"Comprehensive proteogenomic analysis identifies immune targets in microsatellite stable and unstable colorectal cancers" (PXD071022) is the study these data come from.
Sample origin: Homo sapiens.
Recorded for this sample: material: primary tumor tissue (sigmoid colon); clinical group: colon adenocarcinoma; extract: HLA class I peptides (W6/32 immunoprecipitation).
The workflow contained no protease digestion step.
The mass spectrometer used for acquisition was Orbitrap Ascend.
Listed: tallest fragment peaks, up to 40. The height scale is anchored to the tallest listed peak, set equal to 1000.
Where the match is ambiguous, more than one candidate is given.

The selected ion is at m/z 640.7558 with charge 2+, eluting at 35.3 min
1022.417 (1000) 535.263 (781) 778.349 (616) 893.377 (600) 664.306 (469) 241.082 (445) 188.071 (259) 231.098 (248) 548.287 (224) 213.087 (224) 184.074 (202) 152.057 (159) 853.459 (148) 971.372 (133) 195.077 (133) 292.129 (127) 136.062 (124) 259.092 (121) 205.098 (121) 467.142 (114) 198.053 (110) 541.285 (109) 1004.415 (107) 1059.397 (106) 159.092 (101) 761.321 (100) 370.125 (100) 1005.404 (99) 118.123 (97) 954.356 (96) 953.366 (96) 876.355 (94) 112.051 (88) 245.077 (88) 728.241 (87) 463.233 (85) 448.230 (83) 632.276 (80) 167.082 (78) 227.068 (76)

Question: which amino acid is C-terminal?
W = tryptophan.

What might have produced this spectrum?
EEEDNESRSW
Certainty: 99%

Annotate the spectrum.
159.092  W immonium
205.098  y1
227.068  ED-18 internal
231.098  a2
241.082  b2-18
245.077  ED internal
259.092  b2
292.129  y2
370.125  b3-18
448.230  y3
535.263  y4
664.306  y5
728.241  b6-18
761.321  y6-17
778.349  y6
876.355  y7-17
893.377  y7
971.372  b8-18
1004.415  y8-18
1022.417  y8
1059.397  b9-17

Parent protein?
RNA-binding protein 26 (RBM26, Q5T8P6), residues 996 to 1005.

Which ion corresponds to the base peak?
m/z 1022.417, ion y8, the last 8 residues (EDNESRSW), charge 1+.